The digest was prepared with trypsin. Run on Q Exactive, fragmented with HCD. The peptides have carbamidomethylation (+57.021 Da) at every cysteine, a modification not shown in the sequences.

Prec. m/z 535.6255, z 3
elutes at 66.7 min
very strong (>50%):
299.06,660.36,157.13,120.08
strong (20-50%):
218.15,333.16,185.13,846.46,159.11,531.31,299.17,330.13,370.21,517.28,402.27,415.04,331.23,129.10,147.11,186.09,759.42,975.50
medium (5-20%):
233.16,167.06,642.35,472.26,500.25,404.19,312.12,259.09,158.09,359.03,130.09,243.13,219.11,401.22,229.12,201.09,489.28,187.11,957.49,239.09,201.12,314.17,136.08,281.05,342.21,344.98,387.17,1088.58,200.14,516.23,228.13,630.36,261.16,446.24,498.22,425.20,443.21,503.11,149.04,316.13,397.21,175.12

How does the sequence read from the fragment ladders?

The precursor sits at m/z 535.6255 with charge 3+, so the neutral mass is 1603.855 Da.

y fragments, read from the C-terminus, starting with one water and one proton (19.018):
y1 147.11: +128.09 = K
y2 218.15: +71.04 = A
y3 331.23: +113.08 = L/I
y4 402.27: +71.04 = A
y5 531.31: +129.04 = E
y6 660.36: +129.05 = E
y7 759.42: +99.06 = V
y8 846.46: +87.04 = S
y9 975.50: +129.04 = E
y10 1088.58: +113.08 = L/I
The gap from the last y ion to the whole peptide (MH+) is 516.28, which corresponds to residues left unassigned

From the N-terminus, the b series, with one proton (1.007) as its origin:
b2 185.13: +184.12 = a gap, perhaps A + L/I
b3 299.17: +114.04 = N
b4 370.21: +71.04 = A
b5 517.28: +147.07 = F
b6 630.36: +113.08 = L/I

Together the steps give {184.12}NAFLESVEEALAK, with each open stretch written as its mass. I and L are not distinguished.

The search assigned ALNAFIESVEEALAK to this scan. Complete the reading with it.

AL weighs 184.121, for the gap of 184.12.
Peptide mass: 1603.846 Da (calculated).

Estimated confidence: 99%
Fragment ions: y6 (660.36); a2 (157.13); Imm-F (120.08); y2 (218.15); internal NAF (333.16); b2 (185.13); y8 (846.46); internal SV-CO (159.11); y5 (531.31); b3 (299.17); internal EEA (330.13); b4 (370.21); b5 (517.28); y4 (402.27); y3 (331.23); y1-H2O (129.10); y1 (147.11); internal NA (186.09); y7 (759.42); y9 (975.50); internal FI-CO (233.16); y6-H2O (642.35); b5-NH3 (500.25); internal EEA-H2O (312.12); internal EE (259.09); internal NA-CO (158.09); y1-NH3 (130.09); internal IE (243.13); internal AF (219.11); internal VE (229.12); internal EA (201.09); a5 (489.28); internal SV (187.11); y9-H2O (957.49); y2-NH3 (201.12); internal EAL (314.17); a4 (342.21); y10 (1088.58); y2-H2O (200.14); internal LN (228.13); b6 (630.36); internal FI (261.16); internal LNAF (446.24); internal EEAL (443.21)